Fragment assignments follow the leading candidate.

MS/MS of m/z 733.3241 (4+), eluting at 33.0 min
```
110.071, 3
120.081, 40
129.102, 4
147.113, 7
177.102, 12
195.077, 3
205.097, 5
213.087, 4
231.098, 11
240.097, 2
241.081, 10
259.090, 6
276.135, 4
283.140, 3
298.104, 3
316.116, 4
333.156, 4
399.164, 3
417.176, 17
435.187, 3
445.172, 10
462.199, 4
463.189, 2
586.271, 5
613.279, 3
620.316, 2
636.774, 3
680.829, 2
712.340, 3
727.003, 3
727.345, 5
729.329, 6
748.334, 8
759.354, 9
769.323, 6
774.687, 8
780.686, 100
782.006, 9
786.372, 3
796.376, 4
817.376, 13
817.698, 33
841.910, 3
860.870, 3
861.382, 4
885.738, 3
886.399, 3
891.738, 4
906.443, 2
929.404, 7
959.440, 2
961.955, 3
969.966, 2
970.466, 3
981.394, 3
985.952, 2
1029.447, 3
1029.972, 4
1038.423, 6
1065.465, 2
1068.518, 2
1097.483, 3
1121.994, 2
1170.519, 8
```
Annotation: y1 +K (147.113), y6 (769.323), y8 +PD (981.394), y9 +G (1038.423), y11^2+ +PH (636.774), y15^2+ (860.870), y16^2+ +H (929.404), y17^2+ +L (985.952), y18^2+ +S (1029.447), y20^3+ +GA (729.329), y21^2+ +G (1121.994), y21^3+ (748.334), y22^2+ +P (1170.519), y22^3+ (780.686), b2 +EE (259.090), b3 +G (316.116), b4 +F (463.189), y1-18 (129.102), b2-18 (241.081), b3-18 (298.104), b4-18 (445.172), a2 (231.098), a4 (435.187), int(GF-28) (177.102), int(GF) (205.097), int(PD) (213.087), int(FQ) (276.135), int(QPG) (283.140), int(GFQ) (333.156), int(EGFQ) (462.199), immonium H (110.071), immonium F (120.081)
Sequence: EEGFQPGGASLHSIM(ox)TPHGPDGEC(cam)FEK [0.99]
Modified residues: oxidation on M15 and carbamidomethylation on C24
Formula: C125H184N34O44S2
Calculated monoisotopic mass: 2929.2647 Da
Error: +0.9 ppm
Matched intensity: 64%
Backbone bonds with an ion: 15 of 26
Observed mass: 2929.267 Da
Order not shown by the fragments: G8-A9, S13-T16, P17-H18, P20-D21, G22-E26

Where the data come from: Sample from Scophthalmus maximus. Sample conditions: material: liver lipid droplets; time: 48 hours post-injection; treatment: PBS injection (control). Protein cleavage by trypsin. Instrument: Q Exactive HF (fragmentation by HCD).